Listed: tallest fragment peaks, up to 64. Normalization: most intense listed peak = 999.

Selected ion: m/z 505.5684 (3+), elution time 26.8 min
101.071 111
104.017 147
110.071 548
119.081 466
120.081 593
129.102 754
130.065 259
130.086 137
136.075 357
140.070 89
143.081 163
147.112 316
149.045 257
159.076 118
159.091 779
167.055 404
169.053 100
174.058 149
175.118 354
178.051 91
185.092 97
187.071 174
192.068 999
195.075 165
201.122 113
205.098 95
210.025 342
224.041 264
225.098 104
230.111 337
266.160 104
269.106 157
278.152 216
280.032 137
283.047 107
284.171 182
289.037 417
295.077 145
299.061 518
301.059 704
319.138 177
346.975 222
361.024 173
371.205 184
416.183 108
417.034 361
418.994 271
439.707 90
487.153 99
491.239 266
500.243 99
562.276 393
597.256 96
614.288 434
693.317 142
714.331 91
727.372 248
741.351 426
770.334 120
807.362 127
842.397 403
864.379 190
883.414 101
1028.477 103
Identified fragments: 147.112 y1 +K, 284.171 y2 +H, 371.205 y3 +S, 500.243 y4 +E, 614.288 y5 +N, 727.372 y6 +I, 842.397 y7 +D, 1028.477 y8 +W, 230.111 b2 +TQ, 129.102 y1-H2O, 130.086 y1-NH3, 266.160 y2-H2O, 597.256 y5-NH3, 101.071 Imm-Q, 110.071 Imm-H, 159.091 Imm-W
Likeliest peptide: TQADAWDINESHK
Chance of being right: 0.99
Lower-ranked matches: -
Calculated monoisotopic mass: 1513.6797 Da | Bonds covered: 9 of 12 | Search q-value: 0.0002 | Neutral mass: 1513.683 Da

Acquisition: Proteolytic enzyme: trypsin. The experiment used Q Exactive HF as its mass spectrometer.